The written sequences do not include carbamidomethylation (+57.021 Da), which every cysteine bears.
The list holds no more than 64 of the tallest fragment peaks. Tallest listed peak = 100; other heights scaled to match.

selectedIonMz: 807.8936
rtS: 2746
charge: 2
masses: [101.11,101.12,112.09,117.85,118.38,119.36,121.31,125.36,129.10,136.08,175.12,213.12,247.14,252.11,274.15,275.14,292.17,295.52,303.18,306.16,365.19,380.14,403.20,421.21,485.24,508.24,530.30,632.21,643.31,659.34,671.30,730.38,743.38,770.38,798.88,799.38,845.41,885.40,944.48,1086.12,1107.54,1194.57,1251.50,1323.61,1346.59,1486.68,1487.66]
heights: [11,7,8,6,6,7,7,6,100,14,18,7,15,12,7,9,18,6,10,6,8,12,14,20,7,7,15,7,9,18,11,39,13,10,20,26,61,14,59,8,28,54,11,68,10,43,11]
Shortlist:
* KYESYVDAEVQQR - confident, 99%
Error: +2.5 ppm
Intensity explained: 71%
Backbone bonds with an ion: 11 of 12
Species: Marchantia polymorpha
What each peak is:
a1 101.11
R-NH3 immonium 112.09
Y immonium 136.08
y1 175.12
b2-H2O 274.15
b2-NH3 275.14
b2 292.17
y2 303.18
YES internal 380.14
b3-H2O 403.20
b3 421.21
b4 508.24
y4 530.30
a5 643.31
y5 659.34
b5 671.30
y6 730.38
b6 770.38
prec-H2O 2+ 798.88
prec-NH3 2+ 799.38
y7 845.41
b7 885.40
y8 944.48
y9 1107.54
y10 1194.57
y11 1323.61
y12 1486.68

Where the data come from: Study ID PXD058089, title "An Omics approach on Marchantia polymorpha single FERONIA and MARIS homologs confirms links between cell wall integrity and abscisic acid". Organism(s): Marchantia polymorpha. Recorded for this sample: run type: fraction series; material: thallus with rhizoids; pooled conditions: Tak-1, Tak-2, Mpfer-1, Mpmri-1; extract: strong cation exchange fractionation; fraction: SCX fraction 8. The digestion used trypsin. Precursors were fragmented using HCD; instrument: Q Exactive Plus.